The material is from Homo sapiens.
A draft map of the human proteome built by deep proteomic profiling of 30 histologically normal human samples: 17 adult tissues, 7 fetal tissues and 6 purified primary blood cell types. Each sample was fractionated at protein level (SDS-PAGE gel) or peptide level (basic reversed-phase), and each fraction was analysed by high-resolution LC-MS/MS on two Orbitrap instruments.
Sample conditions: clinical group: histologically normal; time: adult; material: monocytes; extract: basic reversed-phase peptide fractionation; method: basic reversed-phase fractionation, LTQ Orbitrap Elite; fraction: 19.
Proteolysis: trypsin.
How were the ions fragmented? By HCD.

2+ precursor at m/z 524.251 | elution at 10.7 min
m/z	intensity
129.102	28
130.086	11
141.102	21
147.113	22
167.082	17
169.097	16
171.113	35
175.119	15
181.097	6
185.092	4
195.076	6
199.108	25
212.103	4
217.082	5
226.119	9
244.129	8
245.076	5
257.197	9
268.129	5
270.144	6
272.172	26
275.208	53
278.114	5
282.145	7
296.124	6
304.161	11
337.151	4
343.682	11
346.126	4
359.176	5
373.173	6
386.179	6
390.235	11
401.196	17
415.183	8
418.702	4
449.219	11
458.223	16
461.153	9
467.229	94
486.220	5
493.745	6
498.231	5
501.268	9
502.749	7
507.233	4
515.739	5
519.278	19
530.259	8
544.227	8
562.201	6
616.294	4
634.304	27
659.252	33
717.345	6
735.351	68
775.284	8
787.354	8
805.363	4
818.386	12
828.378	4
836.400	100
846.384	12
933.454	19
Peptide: (carb)-APTTDEDKK [high]
Mods: carbamylation on the N-terminus
Formula: C42H70N12O19
Monoisotopic mass: 1046.4880 Da
Matched intensity: 71%
Bond coverage: 8 of 8
Observed mass: 1046.487 Da
Explained peaks:
- 147.113: y1
- 275.208: y2
- 390.235: y3
- 519.278: y4
- 634.304: y5
- 735.351: y6
- 836.400: y7
- 418.702: y7^2+
- 933.454: y8
- 467.229: y8^2+
- 212.103: b2
- 129.102: y1-H2O
- 130.086: y1-NH3
- 257.197: y2-H2O
- 501.268: y4-H2O
- 616.294: y5-H2O
- 717.345: y6-H2O
- 359.176: y6-H2O^2+
- 818.386: y7-H2O
- 458.223: y8-H2O^2+
- 515.739: precursor-NH3^2+
- 171.113: internal-PT-CO
- 181.097: internal-PT-H2O
- 199.108: internal-PT
- 217.082: internal-TD
- 244.129: internal-DK
- 245.076: internal-DE
- 346.126: internal-TDE
- 373.173: internal-EDK
- 415.183: internal-PTTD
- 461.153: internal-TDED
- 544.227: internal-PTTDE
- 659.252: internal-PTTDED